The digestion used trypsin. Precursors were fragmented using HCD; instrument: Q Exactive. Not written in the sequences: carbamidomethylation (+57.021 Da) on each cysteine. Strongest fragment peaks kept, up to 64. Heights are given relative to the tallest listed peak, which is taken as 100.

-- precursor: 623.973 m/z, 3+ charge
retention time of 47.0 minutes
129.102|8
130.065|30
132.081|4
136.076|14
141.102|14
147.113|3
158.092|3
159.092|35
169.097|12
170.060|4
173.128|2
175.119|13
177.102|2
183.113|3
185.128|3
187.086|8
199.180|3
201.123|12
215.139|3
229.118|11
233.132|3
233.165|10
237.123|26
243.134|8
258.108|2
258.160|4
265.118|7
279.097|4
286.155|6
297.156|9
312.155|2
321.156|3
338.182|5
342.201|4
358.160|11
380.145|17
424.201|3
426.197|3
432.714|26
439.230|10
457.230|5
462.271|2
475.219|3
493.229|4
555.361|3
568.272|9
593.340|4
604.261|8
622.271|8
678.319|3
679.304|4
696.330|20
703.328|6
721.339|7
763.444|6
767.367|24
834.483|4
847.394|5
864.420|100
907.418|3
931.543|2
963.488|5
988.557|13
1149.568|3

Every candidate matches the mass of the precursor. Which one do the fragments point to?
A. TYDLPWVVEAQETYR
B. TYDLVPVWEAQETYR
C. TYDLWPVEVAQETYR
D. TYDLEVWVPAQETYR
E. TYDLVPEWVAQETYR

TYDLEVWVPAQETYR, candidate D. Count of matched b and y ions: 9 for A, 9 for B, 10 for C, 16 for D and 9 for E.

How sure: confident, 99%
Peak labels: 864.42: y(7), 159.09: imm. W, 237.12: a(2), 432.71: y(7)++, 767.37: y(6), 696.33: y(5), 380.15: b(3), 141.10: internal PA-CO, 136.08: imm. Y, 175.12: y(1), 169.10: internal PA, 201.12: internal DL-CO, 229.12: internal DL, 358.16: internal DLE, 439.23: y(3), 568.27: y(4), 297.16: internal PAQ, 243.13: internal LE, 604.26: b(5)-H2O, 622.27: b(5), 265.12: b(2), 721.34: b(6), 286.16: internal VW, 703.33: b(6)-H2O, 338.18: y(2), 457.23: internal DLEV, 963.49: y(8), 847.39: y(7)-NH3, 342.20: internal LEV, 493.23: b(4), 279.10: internal YD, 679.30: y(5)-NH3, 258.16: internal VW-CO, 475.22: b(4)-H2O, 907.42: b(7), 158.09: y(1)-NH3, 215.14: internal LE-CO, 1149.57: y(9), 426.20: internal PAQE, 678.32: y(5)-H2O, 321.16: y(2)-NH3, 424.20: y(7)-NH3++, 258.11: internal QE
Likely also present: FIGPAGLLAAYR/2 at m/z 624.86, with 593.34: y(5), 763.44: y(7), 834.48: y(8), 988.56: y(10)